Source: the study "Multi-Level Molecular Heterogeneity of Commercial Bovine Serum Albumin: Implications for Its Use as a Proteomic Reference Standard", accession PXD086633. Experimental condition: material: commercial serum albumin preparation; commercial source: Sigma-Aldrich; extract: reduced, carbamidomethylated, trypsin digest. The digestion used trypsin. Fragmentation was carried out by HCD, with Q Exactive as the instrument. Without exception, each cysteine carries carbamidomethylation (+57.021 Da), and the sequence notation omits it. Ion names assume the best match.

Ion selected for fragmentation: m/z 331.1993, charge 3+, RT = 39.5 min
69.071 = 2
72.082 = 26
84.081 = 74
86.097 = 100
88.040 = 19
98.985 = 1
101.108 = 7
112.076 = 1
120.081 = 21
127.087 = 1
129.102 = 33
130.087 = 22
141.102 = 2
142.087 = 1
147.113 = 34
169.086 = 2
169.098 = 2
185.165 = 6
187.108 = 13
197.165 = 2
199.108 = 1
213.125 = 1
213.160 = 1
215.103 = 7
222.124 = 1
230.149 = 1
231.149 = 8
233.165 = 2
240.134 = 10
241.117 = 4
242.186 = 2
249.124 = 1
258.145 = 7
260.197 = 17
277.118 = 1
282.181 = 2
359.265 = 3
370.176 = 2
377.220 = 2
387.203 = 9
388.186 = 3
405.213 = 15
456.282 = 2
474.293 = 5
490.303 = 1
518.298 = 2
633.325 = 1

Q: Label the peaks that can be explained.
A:
mz,ion
147.113,y1 +K
260.197,y2 +I
359.265,y3 +V
474.293,y4 +D
258.145,b2 +KE
405.213,b3 +F
518.298,b4 +L
633.325,b5 +D
129.102,y1-H2O
130.087,y1-NH3
242.186,y2-H2O
456.282,y4-H2O
240.134,b2-H2O
241.117,b2-NH3
387.203,b3-H2O
388.186,b3-NH3
101.108,a1
230.149,a2
377.220,a3
490.303,a4
185.165,VI-CO internal
187.108,DV-CO internal
213.160,VI internal
215.103,DV internal
249.124,EF-CO internal
277.118,EF internal
72.082,Imm-V
84.081,Imm-K-NH3
86.097,Imm-L/I
88.040,Imm-D
120.081,Imm-F

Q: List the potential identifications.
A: KEFLDVIK
ID confidence: 99%
Could also be: n/a